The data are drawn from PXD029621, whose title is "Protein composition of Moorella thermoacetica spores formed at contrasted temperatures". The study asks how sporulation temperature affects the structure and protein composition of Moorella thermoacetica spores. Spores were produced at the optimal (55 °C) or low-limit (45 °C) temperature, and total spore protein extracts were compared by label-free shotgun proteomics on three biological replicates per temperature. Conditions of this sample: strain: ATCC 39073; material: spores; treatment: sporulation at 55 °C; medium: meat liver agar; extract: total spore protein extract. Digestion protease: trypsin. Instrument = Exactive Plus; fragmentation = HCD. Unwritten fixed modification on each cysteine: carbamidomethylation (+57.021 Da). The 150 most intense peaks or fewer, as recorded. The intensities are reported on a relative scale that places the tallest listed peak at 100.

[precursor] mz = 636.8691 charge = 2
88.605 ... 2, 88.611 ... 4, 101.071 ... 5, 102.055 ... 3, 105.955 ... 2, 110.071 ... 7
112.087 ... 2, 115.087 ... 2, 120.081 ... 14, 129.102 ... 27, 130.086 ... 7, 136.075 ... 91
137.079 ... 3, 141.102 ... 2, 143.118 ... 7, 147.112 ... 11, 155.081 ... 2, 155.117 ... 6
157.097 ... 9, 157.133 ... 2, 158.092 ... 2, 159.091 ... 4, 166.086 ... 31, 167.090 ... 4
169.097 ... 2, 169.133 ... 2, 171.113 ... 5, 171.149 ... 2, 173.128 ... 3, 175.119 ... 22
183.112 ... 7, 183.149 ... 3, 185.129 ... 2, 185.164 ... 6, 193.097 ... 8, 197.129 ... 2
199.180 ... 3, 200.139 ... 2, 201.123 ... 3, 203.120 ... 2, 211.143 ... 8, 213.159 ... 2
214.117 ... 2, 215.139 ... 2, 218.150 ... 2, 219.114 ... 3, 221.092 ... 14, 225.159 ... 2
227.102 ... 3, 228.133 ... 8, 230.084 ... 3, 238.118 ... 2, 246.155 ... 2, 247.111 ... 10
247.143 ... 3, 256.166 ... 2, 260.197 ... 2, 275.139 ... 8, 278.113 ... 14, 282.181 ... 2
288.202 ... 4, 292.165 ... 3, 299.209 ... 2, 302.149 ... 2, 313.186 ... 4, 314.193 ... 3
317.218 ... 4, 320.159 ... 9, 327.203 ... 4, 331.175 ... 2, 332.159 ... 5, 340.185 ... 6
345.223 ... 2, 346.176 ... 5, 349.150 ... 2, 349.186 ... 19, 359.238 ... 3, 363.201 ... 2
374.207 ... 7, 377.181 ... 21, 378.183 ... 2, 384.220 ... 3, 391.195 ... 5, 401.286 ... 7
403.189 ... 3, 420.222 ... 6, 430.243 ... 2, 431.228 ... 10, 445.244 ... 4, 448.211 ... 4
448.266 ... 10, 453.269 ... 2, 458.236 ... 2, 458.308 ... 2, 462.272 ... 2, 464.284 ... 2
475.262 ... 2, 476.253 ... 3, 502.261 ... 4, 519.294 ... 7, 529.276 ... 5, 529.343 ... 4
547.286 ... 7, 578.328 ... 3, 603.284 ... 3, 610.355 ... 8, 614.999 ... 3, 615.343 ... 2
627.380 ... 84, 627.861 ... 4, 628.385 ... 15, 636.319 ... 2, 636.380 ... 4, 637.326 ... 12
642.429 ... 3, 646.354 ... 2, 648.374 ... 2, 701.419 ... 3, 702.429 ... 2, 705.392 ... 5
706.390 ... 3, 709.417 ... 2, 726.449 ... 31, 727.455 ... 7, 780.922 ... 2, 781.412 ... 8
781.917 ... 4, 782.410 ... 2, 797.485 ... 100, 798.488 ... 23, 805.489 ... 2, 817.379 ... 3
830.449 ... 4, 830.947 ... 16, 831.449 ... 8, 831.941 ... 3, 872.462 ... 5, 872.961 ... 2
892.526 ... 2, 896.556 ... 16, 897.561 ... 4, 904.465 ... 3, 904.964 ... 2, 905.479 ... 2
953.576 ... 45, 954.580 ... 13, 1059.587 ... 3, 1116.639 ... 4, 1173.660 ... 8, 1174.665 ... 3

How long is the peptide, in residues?
A total of 12 residues.

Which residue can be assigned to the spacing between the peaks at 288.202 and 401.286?
Between the peaks lies a gap of 113.084, matching leucine or isoleucine (L/I), for which the residue mass is 113.084.

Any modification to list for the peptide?
No.

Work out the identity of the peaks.
y1 175.119 | y2 288.202 | y3 401.286 | y5 627.380 | y6 726.449 | y7 797.485 | y8 896.556 | y9 953.576 | y10 1116.639 | y11 1173.660 | b2 157.097 | b3 320.159 | b4 377.181 | b5 476.253 | b6 547.286 | b7 646.354 | y1-NH3 158.092 | y5-NH3 610.355 | y6-NH3 709.417 | y11-H2O 2+ 578.328 | b3-H2O 302.149 | b5-H2O 458.236 | b6-H2O 529.276 | a2 129.102 | a3 292.165 | a4 349.186 | a6 519.294 | p-H2O 2+ 627.861 | int. VA-CO 143.118 | int. VP-CO 169.133 | int. VA 171.113 | int. GY-CO 193.097 | int. VP 197.129 | int. GY 221.092 | int. PE 227.102 | int. GVA 228.133 | int. GYG 278.113 | int. GVAV 327.203 | int. PEI 340.185 | int. YGVA 391.195 | int. PEII 453.269 | imm. E 102.055 | imm. R-NH3 112.087 | imm. Y 136.075 | imm. Y isotope 137.079 | b4 isotope 378.183 | y5 isotope 628.385 | y6 isotope 727.455 | y7 isotope 798.488 | y8 isotope 897.561 | y9 isotope 954.580 | y11 isotope 1174.665

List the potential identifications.
VGYGVAVPEIIR 99%
Likely also present: VM(+15.99)VCLREPSLGPSFGIK, charge 3, m/z 636.00; its peaks: y1 147.112 | b2 247.111 | y2 260.197 | y3 317.218 | b3 346.176 | y4 464.284 | y6 648.374 | y7 705.392